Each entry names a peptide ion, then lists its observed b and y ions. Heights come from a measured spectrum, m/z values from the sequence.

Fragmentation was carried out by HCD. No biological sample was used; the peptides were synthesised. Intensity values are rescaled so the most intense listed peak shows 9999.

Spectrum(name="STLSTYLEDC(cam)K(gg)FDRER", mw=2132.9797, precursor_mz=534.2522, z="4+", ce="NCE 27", peaks=[
    (175.119, 300, "y1+"),
    (189.087, 2900, "b2+"),
    (230.635, 100, "y3++"),
    (302.171, 300, "b3+"),
    (304.162, 200, "y2+"),
    (361.683, 100, "y5++"),
    (375.514, 100, "y7+++"),
    (389.203, 100, "b4+"),
    (413.856, 200, "y8+++"),
    (456.870, 200, "y9+++"),
    (460.263, 400, "y3+"),
    (482.752, 300, "y6++"),
    (490.251, 100, "b5+"),
    (494.565, 700, "y10+++"),
    (548.919, 800, "y11+++"),
    (562.767, 1899, "y7++"),
    (582.602, 500, "y12+++"),
    (611.613, 500, "y13+++"),
    (620.280, 4399, "y8++"),
    (649.307, 400, "y14+++"),
    (653.314, 200, "b6+"),
    (684.802, 9999, "y9++"),
    (741.344, 7699, "y10++"),
    (822.875, 4899, "y11++"),
    (873.399, 3200, "y12++"),
    (916.915, 3401, "y13++")
])

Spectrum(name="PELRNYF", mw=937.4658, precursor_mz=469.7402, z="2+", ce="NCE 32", peaks=[
    (166.086, 3100, "y1+"),
    (227.103, 1700, "b2+"),
    (305.669, 1000, "b5++"),
    (329.150, 400, "y2+"),
    (387.201, 700, "b6++"),
    (496.288, 400, "b4+"),
    (599.294, 800, "y4+"),
    (610.331, 1899, "b5+"),
    (712.378, 6801, "y5+"),
    (773.394, 1200, "b6+"),
    (841.420, 9999, "y6+")
])

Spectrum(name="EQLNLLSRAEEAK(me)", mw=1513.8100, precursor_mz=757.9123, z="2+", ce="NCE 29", peaks=[
    (161.128, 2300, "y1+"),
    (232.166, 9999, "y2+"),
    (258.108, 1800, "b2+"),
    (361.208, 1999, "y3+"),
    (598.320, 300, "b5+"),
    (629.362, 1200, "y11++"),
    (693.391, 3701, "y12++"),
    (804.421, 600, "y7+"),
    (917.505, 600, "y8+"),
    (1144.632, 1200, "y10+"),
    (1154.616, 1800, "b10+"),
    (1257.716, 900, "y11+"),
    (1283.659, 8900, "b11+"),
    (1354.696, 1500, "b12+")
])

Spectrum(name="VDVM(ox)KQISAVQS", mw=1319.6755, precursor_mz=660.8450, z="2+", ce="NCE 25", peaks=[
    (215.103, 1000, "b2+"),
    (234.108, 9999, "y2+"),
    (314.171, 1500, "b3+"),
    (333.177, 1999, "y3+"),
    (404.214, 500, "y4+"),
    (459.242, 1500, "b8++"),
    (461.206, 1500, "b4+"),
    (491.246, 1999, "y5+"),
    (494.760, 3501, "b9++"),
    (544.294, 2500, "b10++"),
    (589.301, 500, "b5+"),
    (608.324, 2500, "b11++"),
    (717.360, 1500, "b6+"),
    (830.444, 3999, "b7+"),
    (860.484, 500, "y8+"),
    (917.476, 1500, "b8+"),
    (988.513, 5000, "b9+"),
    (1007.519, 500, "y9+"),
    (1087.582, 6498, "b10+")
])

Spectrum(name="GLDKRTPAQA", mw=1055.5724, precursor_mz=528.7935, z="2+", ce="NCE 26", peaks=[
    (171.113, 1600, "b2+"),
    (218.114, 2500, "y2+"),
    (386.227, 9999, "y7++"),
    (420.240, 1000, "b8++"),
    (443.741, 5600, "y8++"),
    (484.270, 8798, "b9++"),
    (500.283, 800, "y9++"),
    (570.336, 800, "b5+"),
    (643.352, 2099, "y6+"),
    (671.383, 1400, "b6+"),
    (839.473, 4599, "b8+"),
    (886.474, 3701, "y8+")
])